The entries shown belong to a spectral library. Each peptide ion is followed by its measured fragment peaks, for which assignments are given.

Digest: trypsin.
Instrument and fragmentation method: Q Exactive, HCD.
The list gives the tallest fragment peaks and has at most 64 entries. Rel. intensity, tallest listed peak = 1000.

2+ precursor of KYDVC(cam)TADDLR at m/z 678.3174
101.071 <55>
101.108 <81> = a1
102.055 <30>
110.072 <393>
112.087 <27> = R-NH3 immonium
116.071 <25>
120.081 <77>
127.087 <25>
129.102 <1000>
130.086 <123>
133.043 <32> = C(cam) immonium
136.076 <191> = Y immonium
141.066 <26>
143.118 <45>
147.113 <180>
155.081 <24> = TA-H2O internal
157.097 <30>
158.092 <50> = y1-NH3
159.076 <25>
166.097 <33>
173.092 <28> = TA internal
173.128 <51>
175.119 <228> = y1
183.149 <43>
187.107 <47>
195.088 <43>
199.108 <48>
201.123 <55>
204.134 <28>
211.119 <24>
215.139 <29>
218.150 <29>
228.134 <30>
239.114 <94>
240.134 <63>
243.134 <26>
247.144 <83>
248.160 <52>
258.145 <40>
264.170 <35> = a2
271.176 <39> = y2-NH3
272.172 <32>
274.155 <45> = b2-H2O
275.139 <42> = b2-NH3
279.098 <33> = YD internal
288.203 <927> = y2
292.165 <61> = b2
361.186 <31>
389.181 <41> = b3-H2O
390.167 <38> = b3-NH3
403.229 <87> = y3
407.192 <67> = b3
478.267 <47> = a4
506.260 <38> = b4
589.292 <39> = y5
636.813 <26>
690.340 <68> = y6
833.345 <25> = y7-NH3
850.371 <162> = y7
949.440 <112> = y8
1044.499 <28>
1064.468 <182> = y9
1068.432 <53> = b9
1227.532 <96> = y10
Chance of being right: 0.99

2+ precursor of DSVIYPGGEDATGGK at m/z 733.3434
102.055 <26> = E immonium
110.071 <36>
120.081 <49>
129.102 <140> = y1-H2O
130.086 <47> = y1-NH3
136.076 <186> = Y immonium
147.113 <69> = y1
155.081 <42> = PG internal
159.112 <26>
175.071 <39> = a2
175.119 <27>
185.056 <60> = b2-H2O
185.165 <70> = VI-CO internal
187.071 <24> = GE internal
187.107 <40> = y2-NH3
203.066 <142> = b2
204.134 <26> = y2
213.160 <44> = VI internal
229.118 <41>
231.097 <35>
241.082 <27>
249.159 <72> = IY-CO internal
256.129 <76>
259.092 <51>
261.155 <86> = y3
272.172 <32>
274.139 <51> = a3
277.154 <38> = IY internal
279.098 <24>
284.124 <1000> = b3-H2O
302.134 <822> = b3
341.145 <97> = PGGE internal
348.119 <58>
362.203 <104> = y4
366.128 <36>
387.223 <58> = a4
392.181 <37>
397.206 <28> = b4-H2O
402.165 <27>
410.167 <50>
415.218 <225> = b4
419.193 <28>
420.175 <50>
433.240 <143> = y5
438.161 <54>
444.706 <249> = y10^2+
447.188 <47>
456.171 <88> = PGGED internal
461.202 <29>
469.193 <38>
526.239 <58> = y11^2+
527.211 <29> = PGGEDA internal
548.267 <81> = y6
610.245 <50>
675.339 <30> = b6
760.311 <33>
762.373 <66>
791.353 <150> = y9
870.396 <62> = y10-H2O
888.405 <896> = y10
909.444 <37>
1033.456 <32> = b10
1051.468 <246> = y11
1164.550 <43> = y12
Chance of being right: 0.99